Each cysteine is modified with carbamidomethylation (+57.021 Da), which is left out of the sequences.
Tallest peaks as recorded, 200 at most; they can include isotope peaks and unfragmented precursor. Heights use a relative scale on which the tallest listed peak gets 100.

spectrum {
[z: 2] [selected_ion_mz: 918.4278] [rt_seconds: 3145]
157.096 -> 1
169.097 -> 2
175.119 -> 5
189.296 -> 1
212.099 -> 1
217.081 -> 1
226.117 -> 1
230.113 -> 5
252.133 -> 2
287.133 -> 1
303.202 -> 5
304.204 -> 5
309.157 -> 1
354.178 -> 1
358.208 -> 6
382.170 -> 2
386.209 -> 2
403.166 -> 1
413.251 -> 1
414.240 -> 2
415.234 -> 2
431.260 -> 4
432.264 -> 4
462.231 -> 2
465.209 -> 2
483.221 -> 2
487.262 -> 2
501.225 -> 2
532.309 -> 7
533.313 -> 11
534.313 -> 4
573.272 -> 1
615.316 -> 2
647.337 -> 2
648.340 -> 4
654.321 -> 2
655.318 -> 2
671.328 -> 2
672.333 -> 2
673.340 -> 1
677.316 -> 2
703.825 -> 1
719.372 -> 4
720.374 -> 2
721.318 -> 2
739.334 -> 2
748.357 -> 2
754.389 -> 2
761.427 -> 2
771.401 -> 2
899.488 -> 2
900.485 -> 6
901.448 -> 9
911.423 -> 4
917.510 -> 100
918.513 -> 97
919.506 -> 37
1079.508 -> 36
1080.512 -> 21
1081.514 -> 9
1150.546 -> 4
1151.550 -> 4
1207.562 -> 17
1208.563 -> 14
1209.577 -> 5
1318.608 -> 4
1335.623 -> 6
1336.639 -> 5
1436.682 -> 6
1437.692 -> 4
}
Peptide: SSGPATQGAPAYAGSAASER
Chance of being right: 0.99
Calculated monoisotopic mass: 1834.8446 Da | Intensity explained: 32% | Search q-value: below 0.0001
Interpreted peaks: 1079.508 is y11; 1080.512 is y11 isotope; 1207.562 is y13; 1208.563 is y13 isotope; 1081.514 is y11 2nd isotope; 1335.623 is y14; 1436.682 is y15; 1209.577 is y13 2nd isotope; 175.119 is y1; 230.113 is int. TQ; 911.423 is y9; 1318.608 is y14-NH3; 1151.550 is y12 isotope; 1150.546 is y12; 1437.692 is y15 isotope; 677.316 is y7; 462.231 is y4; 748.357 is y8; 169.097 is int. PA; 483.221 is b6-H2O; 382.170 is b5-H2O; 501.225 is b6; 739.334 is b9-H2O; 287.133 is y2-NH3; 354.178 is int. QGAP; 226.117 is int. GPA; 217.081 is int. SE

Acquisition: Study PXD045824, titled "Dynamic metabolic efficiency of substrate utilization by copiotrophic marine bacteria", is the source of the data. The study covers Alteromonas macleodii and Ruegeria pomeroyi DSS-3. Sample details: strain: DSS-3; material: cells; medium: acetate. Protease used: trypsin. The mass spectrometer was Orbitrap Fusion.